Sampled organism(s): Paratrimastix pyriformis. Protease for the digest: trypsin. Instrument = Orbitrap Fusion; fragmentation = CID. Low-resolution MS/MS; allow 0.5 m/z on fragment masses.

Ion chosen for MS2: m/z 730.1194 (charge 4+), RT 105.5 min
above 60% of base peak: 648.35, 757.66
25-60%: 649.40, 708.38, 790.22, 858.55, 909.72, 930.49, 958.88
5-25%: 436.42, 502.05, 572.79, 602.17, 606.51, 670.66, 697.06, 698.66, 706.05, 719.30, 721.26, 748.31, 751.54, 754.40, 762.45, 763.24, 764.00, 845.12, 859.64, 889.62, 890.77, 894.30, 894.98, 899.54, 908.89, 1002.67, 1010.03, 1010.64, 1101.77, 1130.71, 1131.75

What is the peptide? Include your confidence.
[TMT6plex]-PINATYLVTHADYVAC[Carbamidomethyl]HNPGYVGR
Confidence: almost certain, 99%

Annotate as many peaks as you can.
648.35 is y6, 762.45 is y7, 899.54 is y8, 1130.71 is y10, 697.06 is y12(2+), 790.22 is y14(2+), 858.55 is y15(2+), 572.79 is y15(3+), 908.89 is y16(2+), 958.88 is y17(2+), 889.62 is b6, 1002.67 is b7, 1101.77 is b8, 670.66 is b10(2+), 706.05 is b11(2+), 845.12 is b13(2+), 894.98 is b14(2+), 930.49 is b15(2+), 1010.03 is b16(2+), 757.66 is b18(3+), 708.38 is b5-H2O, 754.40 is y13(2+) or b12-H2O(2+), 649.40 is y6 iso1, 890.77 is b6 iso1

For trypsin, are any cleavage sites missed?
There are none.

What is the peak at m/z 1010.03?
Ion b16(2+) is the peak at m/z 1010.03: the first 16 residues (PINATYLVTHADYVAC), charge 2+.

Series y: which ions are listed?
y6, y7, y8, y10, y12, y14, y15, y16 and y17.